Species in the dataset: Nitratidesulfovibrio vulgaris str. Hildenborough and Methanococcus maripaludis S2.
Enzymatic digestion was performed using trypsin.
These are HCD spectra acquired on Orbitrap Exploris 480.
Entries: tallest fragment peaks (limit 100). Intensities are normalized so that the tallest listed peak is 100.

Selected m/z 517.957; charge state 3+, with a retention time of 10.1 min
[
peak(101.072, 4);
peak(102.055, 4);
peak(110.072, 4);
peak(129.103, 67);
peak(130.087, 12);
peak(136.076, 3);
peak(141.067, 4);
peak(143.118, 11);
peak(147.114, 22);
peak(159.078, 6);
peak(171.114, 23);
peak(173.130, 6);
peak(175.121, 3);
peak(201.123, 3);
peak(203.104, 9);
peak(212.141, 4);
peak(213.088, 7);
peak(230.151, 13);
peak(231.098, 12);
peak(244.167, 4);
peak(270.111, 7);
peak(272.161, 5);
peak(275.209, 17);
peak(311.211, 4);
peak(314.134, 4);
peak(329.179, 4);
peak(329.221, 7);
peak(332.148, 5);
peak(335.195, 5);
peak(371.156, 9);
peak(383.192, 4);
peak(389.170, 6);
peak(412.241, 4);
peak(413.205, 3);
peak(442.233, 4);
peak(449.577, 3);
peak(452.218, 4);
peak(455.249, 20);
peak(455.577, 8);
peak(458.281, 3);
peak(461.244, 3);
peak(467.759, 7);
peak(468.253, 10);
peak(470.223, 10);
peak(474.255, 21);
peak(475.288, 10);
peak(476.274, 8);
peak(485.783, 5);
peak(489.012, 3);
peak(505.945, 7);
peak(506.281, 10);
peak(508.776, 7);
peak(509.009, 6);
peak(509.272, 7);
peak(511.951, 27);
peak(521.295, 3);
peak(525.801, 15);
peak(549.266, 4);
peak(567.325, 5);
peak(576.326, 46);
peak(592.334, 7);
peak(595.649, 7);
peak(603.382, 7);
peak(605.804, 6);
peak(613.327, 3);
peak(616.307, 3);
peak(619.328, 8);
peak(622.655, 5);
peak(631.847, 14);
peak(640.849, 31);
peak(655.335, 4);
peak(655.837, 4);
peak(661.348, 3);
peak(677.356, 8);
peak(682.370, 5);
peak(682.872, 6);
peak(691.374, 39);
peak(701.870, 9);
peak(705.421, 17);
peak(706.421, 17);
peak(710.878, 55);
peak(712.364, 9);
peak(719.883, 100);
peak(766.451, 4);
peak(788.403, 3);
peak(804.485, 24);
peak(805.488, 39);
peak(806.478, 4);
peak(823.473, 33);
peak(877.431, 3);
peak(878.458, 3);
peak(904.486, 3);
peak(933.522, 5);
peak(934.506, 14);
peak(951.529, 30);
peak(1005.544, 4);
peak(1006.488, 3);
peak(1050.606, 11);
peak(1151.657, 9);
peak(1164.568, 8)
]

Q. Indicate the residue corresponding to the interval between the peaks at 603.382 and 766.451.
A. A residue mass of 163.063, that of tyrosine (Y), matches the observed gap of 163.069.

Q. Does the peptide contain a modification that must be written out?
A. Nope.

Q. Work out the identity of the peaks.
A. Q immonium (101.072), E immonium (102.055), y1-H2O (129.103), y1-NH3 (130.087), Y immonium (136.076), int GT-H2O (141.067), a2 (143.118), y1 (147.114), int GT (159.078), b2 (171.114), int TV-CO (173.130), int TV (201.123), int TE-CO (203.104), int TE-H2O (213.088), int TE (231.098), a3 (244.167), b3 (272.161), y2 (275.209), int TET-H2O (314.134), int TET (332.148), b4-H2O (383.192), int GTET (389.170), y7²⁺ (412.241), y8-NH3²⁺ (467.759), y4 (475.288), y8²⁺ (476.274), parent-H2O³⁺ (511.951), y9²⁺ (525.801), y10-H2O²⁺ (567.325), y10²⁺ (576.326), y5 (603.382), y11-H2O²⁺ (631.847), y11²⁺ (640.849), y12-H2O²⁺ (682.370), y12-H2O²⁺ isotope (682.872), y12²⁺ (691.374), y13-H2O²⁺ (710.878), b7-NH3 (712.364), y13²⁺ (719.883), y6 (766.451), y7 (823.473), y8-H2O (933.522), y8-NH3 (934.506), y8 (951.529), y9 (1050.606), y10 (1151.657)

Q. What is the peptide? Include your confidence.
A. LGTETVQGYKAEKK - 90%
Looks chimeric with: TKVLASVTSK (2+, m/z 517.32): b2 (230.151), b3 (329.221), y3 (335.195), y5 (521.295), y6 (592.334), y7 (705.421), y8 (804.485)